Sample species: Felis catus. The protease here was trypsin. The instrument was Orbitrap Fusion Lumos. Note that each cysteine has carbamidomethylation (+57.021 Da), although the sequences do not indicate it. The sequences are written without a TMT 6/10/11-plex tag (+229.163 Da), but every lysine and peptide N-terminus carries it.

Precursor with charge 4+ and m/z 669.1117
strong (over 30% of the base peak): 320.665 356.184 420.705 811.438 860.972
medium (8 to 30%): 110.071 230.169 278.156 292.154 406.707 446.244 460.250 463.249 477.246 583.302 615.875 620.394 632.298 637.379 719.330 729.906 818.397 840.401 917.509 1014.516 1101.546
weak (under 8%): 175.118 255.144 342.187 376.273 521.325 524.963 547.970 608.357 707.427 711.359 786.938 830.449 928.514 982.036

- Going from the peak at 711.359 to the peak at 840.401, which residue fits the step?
  That is a gap of 129.042, so it matches glutamate (E) (residue mass 129.043).

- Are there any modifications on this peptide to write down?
  No modification to report.

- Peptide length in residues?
  Its length is 21 residues.

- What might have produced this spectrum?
  TDHGAEIVYKSPVVSGDTSPR
ID confidence: confident, 99%
Not ruled out: nothing close

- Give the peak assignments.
  imm(H) 110.071
y(1) 175.118
whole tag 230.169
y(2)-NH3 255.144
b(3) 2+ 292.154
b(4) 2+ 320.665
b(5) 2+ 356.184
b(6) 2+ 420.705
b(2) 446.244
y(4) 460.250
b(7) 2+ 477.246
int. YK 521.325
b(10) 3+ 524.963
b(3) 583.302
int. YKS 608.357
int. VYK 620.394
y(6) 632.298
int. VYKS 707.427
b(5) 711.359
y(7) 719.330
y(12) 2+ 729.906
b(10) 2+ 786.938
y(13) 2+ 811.438
y(8) 818.397
b(11) 2+ 830.449
b(6) 840.401
y(14) 2+ 860.972
y(15) 2+ 917.509
b(13) 2+ 928.514
y(16) 2+ 982.036
y(10) 1014.516
y(11) 1101.546

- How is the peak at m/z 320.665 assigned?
  That's b(4) 2+ at m/z 320.665, in other words the first 4 residues (TDHG), charge 2+.